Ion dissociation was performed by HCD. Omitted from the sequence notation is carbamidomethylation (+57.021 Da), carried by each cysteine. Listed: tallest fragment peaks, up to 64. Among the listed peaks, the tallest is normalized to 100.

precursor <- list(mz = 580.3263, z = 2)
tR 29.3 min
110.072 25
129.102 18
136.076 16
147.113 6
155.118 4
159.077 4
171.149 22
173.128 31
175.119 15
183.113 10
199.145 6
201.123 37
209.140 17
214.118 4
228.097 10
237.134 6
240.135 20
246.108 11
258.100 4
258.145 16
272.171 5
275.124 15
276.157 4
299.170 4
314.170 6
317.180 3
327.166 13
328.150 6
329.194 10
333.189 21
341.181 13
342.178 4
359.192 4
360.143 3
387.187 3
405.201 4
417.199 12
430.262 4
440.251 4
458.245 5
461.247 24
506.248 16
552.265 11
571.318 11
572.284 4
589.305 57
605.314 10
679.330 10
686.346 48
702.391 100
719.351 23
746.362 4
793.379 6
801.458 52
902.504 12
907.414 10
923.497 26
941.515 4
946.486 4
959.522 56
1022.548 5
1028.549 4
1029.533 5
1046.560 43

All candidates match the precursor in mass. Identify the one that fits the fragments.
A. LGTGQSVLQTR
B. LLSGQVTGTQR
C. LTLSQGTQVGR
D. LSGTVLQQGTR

LSGTVLQQGTR, option D.

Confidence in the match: 0.99
Fragment assignments: 159.077 is internal-GT; 173.128 is a2; 175.119 is y1; 183.113 is b2-H2O; 201.123 is b2; 228.097 is internal-SGT-H2O; 240.135 is b3-H2O; 246.108 is internal-SGT; 258.145 is b3; 333.189 is y3; 341.181 is b4-H2O; 359.192 is b4; 440.251 is b5-H2O; 461.247 is y4; 571.318 is p-H2O++; 572.284 is y5-NH3; 589.305 is y5; 702.391 is y6; 801.458 is y7; 902.504 is y8; 941.515 is y9-H2O; 959.522 is y9; 1028.549 is y10-H2O; 1029.533 is y10-NH3; 1046.560 is y10